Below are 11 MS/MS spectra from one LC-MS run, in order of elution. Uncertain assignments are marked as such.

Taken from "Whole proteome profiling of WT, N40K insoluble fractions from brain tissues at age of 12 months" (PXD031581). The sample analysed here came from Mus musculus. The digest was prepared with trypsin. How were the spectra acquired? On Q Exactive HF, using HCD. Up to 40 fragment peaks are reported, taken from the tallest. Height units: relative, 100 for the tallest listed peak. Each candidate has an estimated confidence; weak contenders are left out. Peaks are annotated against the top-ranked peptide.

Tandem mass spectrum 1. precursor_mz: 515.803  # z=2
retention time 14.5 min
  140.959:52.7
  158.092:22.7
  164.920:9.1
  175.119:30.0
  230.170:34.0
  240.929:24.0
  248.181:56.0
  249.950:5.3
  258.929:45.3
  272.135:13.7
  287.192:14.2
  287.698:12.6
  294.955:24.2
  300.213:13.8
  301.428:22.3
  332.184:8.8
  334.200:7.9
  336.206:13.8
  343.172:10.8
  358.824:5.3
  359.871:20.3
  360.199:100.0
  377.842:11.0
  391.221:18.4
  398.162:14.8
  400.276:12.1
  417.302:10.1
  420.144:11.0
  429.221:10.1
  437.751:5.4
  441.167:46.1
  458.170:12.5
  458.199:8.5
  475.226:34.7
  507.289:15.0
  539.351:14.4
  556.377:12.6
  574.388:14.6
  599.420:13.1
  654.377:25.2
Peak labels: 175.119: y1 +R; 360.199: y4 +AGG; 475.226: y5 +D; 287.192: b1 +(+229.16)-G; 400.276: b2 +I; 556.377: b3 +R; 336.206: b4^2 +D; 158.092: y1-17; 272.135: y3-17; 343.172: y4-17; 458.199: y5-17; 539.351: b3-17; 654.377: b4-17; 507.289: precursor-17^2; 230.170: whole tag
Sequence: (+229.16)-GIRDAGGR (more likely than not, 80%); something else (less likely, 20%)

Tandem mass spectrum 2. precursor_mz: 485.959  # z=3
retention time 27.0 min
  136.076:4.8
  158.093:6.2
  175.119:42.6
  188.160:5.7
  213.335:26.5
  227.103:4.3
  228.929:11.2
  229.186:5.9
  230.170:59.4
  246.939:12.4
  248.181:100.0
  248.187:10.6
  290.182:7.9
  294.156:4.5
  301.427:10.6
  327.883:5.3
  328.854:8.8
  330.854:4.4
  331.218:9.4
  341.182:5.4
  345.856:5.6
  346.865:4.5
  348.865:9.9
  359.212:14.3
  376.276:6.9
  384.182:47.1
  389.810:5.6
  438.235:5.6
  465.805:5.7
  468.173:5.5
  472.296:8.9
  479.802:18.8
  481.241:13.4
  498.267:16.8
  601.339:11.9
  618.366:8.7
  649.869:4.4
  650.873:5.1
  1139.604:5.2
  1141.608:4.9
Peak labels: 175.119: y1 +R; 498.267: y4 +PPE; 359.212: b1 +(+229.16)-E; 472.296: b2 +I; 601.339: b3 +E; 479.802: b4^2 +K(+229.16); 158.093: y1-17; 481.241: y4-17; 331.218: a1; 230.170: whole tag
Sequence: (+229.16)-EIEK(+229.16)PPER (highly likely, 85%); something else (less likely, 15%)
Modified residues: a TMT 6/10/11-plex tag on the N-terminus and a TMT 6/10/11-plex tag on K4
Backbone bonds with an ion: 5 of 7
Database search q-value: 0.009
Source protein: Zinc finger MYM-type protein 3 (Zmym3, Q9JLM4)
Protein positions: 230-237

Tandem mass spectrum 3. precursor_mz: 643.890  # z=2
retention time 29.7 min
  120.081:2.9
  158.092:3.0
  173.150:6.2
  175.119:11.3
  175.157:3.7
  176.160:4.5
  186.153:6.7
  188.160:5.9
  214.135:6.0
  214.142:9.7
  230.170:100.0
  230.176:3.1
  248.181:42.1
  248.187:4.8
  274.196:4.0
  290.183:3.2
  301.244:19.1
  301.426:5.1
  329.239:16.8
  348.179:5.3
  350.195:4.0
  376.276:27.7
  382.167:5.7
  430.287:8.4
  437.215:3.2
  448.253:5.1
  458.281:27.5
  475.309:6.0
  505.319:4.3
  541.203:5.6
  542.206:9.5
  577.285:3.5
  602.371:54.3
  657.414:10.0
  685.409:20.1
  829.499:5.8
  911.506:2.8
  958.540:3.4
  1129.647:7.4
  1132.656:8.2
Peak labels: 376.276: y1 +K(+229.16); 505.319: y2 +E; 602.371: y3 +P; 829.499: y6 +AGV; 458.281: b2 +(+229.16)-LD; 685.409: b5 +AGV; 911.506: b7 +PE; 430.287: a2; 657.414: a5; 230.170: whole tag
Sequence: (+229.16)-LDAGVPEK(+229.16) (about even, 55%); something else (about even, 45%)

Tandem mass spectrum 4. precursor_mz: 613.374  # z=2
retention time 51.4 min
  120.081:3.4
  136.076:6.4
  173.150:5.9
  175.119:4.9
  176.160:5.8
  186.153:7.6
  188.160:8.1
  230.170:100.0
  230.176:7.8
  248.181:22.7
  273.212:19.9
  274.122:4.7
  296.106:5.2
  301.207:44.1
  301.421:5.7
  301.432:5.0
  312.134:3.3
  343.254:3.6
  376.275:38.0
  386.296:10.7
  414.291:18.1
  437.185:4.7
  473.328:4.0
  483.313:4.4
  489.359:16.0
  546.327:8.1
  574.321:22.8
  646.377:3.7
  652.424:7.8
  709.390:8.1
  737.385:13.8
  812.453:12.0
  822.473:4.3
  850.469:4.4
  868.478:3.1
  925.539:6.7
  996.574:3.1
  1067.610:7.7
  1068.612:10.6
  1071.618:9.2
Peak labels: no assignments
Sequence: unidentified

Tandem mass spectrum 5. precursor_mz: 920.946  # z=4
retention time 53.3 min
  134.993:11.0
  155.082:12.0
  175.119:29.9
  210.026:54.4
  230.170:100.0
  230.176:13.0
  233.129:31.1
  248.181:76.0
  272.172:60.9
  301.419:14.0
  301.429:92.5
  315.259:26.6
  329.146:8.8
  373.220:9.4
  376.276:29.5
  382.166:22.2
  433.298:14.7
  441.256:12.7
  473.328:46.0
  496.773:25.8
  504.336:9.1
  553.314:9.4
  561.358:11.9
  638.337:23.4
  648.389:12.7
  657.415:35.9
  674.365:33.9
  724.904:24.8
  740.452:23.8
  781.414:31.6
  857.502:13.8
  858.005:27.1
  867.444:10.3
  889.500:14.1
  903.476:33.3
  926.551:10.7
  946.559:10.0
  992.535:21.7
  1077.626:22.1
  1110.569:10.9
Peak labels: no assignments
Sequence: not identified

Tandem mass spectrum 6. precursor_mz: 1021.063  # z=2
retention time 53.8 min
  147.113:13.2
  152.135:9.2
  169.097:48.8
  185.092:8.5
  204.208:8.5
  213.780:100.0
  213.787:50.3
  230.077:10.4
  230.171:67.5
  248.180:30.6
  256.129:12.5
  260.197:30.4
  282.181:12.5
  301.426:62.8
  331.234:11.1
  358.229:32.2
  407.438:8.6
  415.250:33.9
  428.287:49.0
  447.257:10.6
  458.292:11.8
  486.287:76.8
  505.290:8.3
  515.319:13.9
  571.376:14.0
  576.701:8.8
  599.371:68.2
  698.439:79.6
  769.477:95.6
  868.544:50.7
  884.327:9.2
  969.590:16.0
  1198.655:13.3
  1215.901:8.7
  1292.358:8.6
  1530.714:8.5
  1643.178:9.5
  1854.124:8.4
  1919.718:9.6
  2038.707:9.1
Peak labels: no assignments
Sequence: not identified

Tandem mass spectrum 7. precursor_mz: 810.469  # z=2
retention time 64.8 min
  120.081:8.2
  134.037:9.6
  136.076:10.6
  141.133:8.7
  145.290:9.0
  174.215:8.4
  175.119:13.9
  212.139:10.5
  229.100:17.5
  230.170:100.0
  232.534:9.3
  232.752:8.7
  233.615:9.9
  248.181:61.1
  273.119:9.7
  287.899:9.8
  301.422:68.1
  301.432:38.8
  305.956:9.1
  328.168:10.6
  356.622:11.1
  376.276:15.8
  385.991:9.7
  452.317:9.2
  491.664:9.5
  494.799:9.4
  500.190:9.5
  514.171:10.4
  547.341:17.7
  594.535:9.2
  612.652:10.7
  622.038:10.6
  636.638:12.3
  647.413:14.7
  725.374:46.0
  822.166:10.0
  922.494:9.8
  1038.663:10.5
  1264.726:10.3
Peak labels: no assignments
Sequence: no peptide assigned

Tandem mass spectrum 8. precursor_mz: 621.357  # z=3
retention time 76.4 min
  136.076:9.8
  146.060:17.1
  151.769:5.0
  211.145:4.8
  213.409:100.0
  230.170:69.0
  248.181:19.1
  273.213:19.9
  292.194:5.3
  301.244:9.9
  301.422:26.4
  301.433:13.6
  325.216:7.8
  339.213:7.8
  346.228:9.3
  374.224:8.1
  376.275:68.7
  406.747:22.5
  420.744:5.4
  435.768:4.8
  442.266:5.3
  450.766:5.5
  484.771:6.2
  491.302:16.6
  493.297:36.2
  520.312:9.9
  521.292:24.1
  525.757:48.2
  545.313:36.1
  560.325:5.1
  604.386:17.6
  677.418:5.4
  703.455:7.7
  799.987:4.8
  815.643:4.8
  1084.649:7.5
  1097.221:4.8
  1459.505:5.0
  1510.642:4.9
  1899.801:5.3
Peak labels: no assignments
Sequence: unknown

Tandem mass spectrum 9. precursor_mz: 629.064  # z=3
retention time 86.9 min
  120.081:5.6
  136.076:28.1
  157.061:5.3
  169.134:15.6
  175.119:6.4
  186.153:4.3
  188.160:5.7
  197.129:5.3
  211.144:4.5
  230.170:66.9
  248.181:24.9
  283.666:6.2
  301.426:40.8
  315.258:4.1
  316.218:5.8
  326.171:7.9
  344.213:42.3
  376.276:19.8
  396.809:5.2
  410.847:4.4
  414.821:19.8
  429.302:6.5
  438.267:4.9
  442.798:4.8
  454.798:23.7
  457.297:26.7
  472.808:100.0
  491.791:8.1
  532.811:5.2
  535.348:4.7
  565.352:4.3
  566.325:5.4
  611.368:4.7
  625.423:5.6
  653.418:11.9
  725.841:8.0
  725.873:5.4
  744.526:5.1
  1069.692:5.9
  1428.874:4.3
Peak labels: 376.276: y1 +K(+229.16); 744.526: y4 +IVR; 1069.692: y7 +PLD; 535.348: y7^2; 1428.874: y10 +PVY; 344.213: b1 +(+229.16)-N; 457.297: b2 +L; 653.418: b4 +PV; 316.218: a1; 429.302: a2; 625.423: a4; 326.171: int(PLD); 136.076: Y immonium; 230.170: whole tag
Sequence: (+229.16)-NLPVYPLDIVRK(+229.16) (more likely than not, 75%); something else (less likely, 25%)

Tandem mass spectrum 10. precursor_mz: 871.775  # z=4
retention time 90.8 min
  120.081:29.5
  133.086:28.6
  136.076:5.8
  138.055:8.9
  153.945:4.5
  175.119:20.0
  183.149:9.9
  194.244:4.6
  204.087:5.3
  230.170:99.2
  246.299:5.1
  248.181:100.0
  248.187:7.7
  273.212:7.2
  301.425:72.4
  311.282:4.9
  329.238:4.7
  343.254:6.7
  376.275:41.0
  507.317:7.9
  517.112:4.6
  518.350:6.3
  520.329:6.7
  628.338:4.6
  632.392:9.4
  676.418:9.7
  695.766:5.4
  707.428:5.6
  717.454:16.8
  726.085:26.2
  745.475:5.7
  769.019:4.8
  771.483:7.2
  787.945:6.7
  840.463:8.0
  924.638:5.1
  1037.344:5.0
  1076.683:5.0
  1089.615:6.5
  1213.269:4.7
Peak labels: no assignments
Sequence: none found

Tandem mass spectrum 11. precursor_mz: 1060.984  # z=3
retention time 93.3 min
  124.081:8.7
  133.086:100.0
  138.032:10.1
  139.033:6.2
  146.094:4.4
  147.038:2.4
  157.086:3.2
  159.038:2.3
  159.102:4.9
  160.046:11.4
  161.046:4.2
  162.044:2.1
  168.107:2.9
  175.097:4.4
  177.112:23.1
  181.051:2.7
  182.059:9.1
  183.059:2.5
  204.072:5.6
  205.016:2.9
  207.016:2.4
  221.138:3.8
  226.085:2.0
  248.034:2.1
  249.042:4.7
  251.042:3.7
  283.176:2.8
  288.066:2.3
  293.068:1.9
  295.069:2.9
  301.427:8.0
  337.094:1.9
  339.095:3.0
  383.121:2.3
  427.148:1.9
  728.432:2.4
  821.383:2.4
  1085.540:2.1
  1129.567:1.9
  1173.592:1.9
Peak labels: no assignments
Sequence: no confident match